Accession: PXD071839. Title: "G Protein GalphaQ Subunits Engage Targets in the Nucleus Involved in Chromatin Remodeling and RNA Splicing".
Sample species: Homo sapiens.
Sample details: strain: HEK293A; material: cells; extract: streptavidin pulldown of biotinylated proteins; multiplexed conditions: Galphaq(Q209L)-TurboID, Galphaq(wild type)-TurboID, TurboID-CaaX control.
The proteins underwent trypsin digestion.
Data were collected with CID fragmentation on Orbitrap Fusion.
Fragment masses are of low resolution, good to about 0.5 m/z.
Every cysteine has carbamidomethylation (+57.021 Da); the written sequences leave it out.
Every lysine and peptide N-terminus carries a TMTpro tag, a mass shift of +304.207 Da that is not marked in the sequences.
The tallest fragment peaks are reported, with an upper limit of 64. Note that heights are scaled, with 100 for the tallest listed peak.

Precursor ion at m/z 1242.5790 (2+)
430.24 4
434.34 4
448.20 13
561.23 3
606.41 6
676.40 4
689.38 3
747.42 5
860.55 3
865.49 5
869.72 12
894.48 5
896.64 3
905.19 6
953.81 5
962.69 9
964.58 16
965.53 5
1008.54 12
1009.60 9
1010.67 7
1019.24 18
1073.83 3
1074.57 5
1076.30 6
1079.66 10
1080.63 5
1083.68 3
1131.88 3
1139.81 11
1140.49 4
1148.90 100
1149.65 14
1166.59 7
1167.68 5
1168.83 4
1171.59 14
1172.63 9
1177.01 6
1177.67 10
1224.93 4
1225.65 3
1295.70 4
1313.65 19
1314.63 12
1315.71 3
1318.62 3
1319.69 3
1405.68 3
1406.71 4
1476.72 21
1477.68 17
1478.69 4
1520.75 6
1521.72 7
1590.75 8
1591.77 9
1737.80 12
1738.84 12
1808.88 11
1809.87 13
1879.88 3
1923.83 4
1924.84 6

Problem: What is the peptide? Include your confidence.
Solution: {"ETASGDVDSFYNFADIQMGI": "99%"}

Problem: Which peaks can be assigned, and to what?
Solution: 430.24 [y4-H2O], 434.34 [b1], 448.20 [y4], 561.23 [y5], 606.41 [b3], 676.40 [y6], 747.42 [y7], 865.49 [b6], 894.48 [y8], 964.58 [b7], 965.53 [b7 13C], 1008.54 [y9], 1009.60 [y9 13C], 1079.66 [b8], 1080.63 [b8 13C], 1166.59 [b9], 1167.68 [b9 13C], 1171.59 [y10], 1172.63 [y10 13C], 1295.70 [b10-H2O], 1313.65 [b10], 1314.63 [b10 13C], 1318.62 [y11], 1405.68 [y12], 1476.72 [b11], 1477.68 [b11 13C], 1520.75 [y13], 1521.72 [y13 13C], 1590.75 [b12], 1591.77 [b12 13C], 1737.80 [b13], 1738.84 [b13 13C], 1808.88 [b14], 1809.87 [b14 13C], 1923.83 [b15]